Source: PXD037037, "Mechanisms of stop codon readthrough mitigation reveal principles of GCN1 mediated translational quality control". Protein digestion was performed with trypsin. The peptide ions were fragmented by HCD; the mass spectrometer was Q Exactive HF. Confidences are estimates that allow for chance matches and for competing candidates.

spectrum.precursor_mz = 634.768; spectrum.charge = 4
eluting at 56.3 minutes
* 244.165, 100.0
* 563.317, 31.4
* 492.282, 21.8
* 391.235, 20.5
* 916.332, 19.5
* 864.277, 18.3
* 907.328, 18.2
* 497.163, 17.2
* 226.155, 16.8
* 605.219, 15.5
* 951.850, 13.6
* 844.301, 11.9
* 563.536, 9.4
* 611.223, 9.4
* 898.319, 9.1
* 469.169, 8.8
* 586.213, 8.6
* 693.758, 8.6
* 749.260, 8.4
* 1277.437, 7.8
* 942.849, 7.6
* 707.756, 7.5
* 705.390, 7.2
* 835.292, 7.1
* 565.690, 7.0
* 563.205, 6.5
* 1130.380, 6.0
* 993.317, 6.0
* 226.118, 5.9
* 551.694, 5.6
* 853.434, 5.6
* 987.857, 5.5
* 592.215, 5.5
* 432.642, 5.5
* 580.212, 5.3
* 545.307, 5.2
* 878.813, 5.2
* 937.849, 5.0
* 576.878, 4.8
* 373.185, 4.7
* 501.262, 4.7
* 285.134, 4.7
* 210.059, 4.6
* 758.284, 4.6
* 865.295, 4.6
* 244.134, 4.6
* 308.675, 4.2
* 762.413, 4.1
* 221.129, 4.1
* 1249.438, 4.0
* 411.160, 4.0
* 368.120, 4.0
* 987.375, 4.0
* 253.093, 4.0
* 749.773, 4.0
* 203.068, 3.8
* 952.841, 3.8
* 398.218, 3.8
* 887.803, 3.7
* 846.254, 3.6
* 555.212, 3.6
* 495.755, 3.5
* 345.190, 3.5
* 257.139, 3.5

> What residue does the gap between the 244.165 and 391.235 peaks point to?
The difference is 147.070, which corresponds to phenylalanine (F), residue mass 147.068.

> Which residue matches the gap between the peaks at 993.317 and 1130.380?
The two peaks differ by 137.063; this matches histidine (H), residue mass 137.059.

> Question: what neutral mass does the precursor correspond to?
2535.043 Da, i.e. (m/z − 1.00728) × 4.

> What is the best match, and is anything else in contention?
[Acetyl]-SDDHHDDEHFHTGDSGAAATFPK
Probability correct: 99%

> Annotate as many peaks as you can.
[(244.165, "y2"), (391.235, "y3"), (492.282, "y4"), (563.317, "y5"), (705.390, "y7"), (762.413, "y8"), (497.163, "b4"), (864.277, "b7"), (432.642, "b7 2+"), (993.317, "b8"), (1130.380, "b9"), (565.690, "b9 2+"), (1277.437, "b10"), (707.756, "b11 2+"), (758.284, "b12 2+"), (844.301, "b14 2+"), (563.205, "b14 3+"), (592.215, "b15 3+"), (916.332, "b16 2+"), (611.223, "b16 3+"), (951.850, "b17 2+"), (987.375, "b18 2+"), (226.155, "y2-H2O"), (545.307, "y5-H2O"), (308.675, "y6-H2O 2+"), (835.292, "b14-H2O 2+"), (878.813, "b15-H2O 2+"), (907.328, "b16-H2O 2+"), (942.849, "b17-H2O 2+"), (469.169, "a4"), (203.068, "int. DS"), (253.093, "int. DH"), (257.139, "int. HF-CO"), (285.134, "int. HF"), (368.120, "int. DDH"), (411.160, "int. HTGD"), (563.536, "b14 3+ isotope")]

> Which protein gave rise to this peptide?
Eukaryotic translation initiation factor 5A-2 (iff-2, Q20751, Caenorhabditis elegans), residues 2 to 24.

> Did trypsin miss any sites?
Zero.

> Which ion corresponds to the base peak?
You are looking at y2 at m/z 244.165, which corresponds to the last 2 residues (PK), charge 1+.